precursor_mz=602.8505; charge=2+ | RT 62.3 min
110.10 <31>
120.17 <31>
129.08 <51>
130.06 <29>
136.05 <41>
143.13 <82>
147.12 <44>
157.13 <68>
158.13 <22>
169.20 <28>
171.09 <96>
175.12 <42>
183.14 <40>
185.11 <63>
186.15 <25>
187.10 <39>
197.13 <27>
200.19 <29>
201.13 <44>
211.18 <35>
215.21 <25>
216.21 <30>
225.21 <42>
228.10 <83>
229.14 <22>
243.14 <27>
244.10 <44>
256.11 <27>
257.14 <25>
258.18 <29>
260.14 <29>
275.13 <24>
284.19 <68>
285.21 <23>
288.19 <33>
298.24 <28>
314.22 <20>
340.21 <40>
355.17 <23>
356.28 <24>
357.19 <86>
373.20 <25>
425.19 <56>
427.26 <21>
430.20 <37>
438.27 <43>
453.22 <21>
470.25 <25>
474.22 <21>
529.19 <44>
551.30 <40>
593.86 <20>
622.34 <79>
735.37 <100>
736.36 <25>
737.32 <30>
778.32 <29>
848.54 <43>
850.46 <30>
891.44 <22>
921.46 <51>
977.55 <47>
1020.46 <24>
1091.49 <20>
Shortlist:
1. LNEIIALYQK	0.80
2. LNEIIAIYQK	0.15
Measured neutral mass: 1203.686 Da
Labelled peaks, taking the likeliest candidate: 129.08 = y(1)-H2O, 136.05 = immonium Y, 147.12 = y(1), 200.19 = a(2), 228.10 = b(2), 258.18 = y(2)-NH3, 275.13 = y(2), 357.19 = b(3), 438.27 = y(3), 453.22 = b(4)-NH3, 470.25 = b(4), 551.30 = y(4), 593.86 = parent-H2O++, 622.34 = y(5), 735.37 = y(6), 736.36 = y(6) M+1, 848.54 = y(7), 977.55 = y(8), 1091.49 = y(9)

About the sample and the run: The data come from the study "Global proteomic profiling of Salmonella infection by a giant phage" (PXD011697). The sample is from Salmonella phage SPN3US. Sample details: material: cells; medium: M9CA medium with glucose. The proteins were cleaved with trypsin. The data come from Orbitrap Fusion Lumos. Fragments were measured at unit resolution, so match them within 0.5 m/z.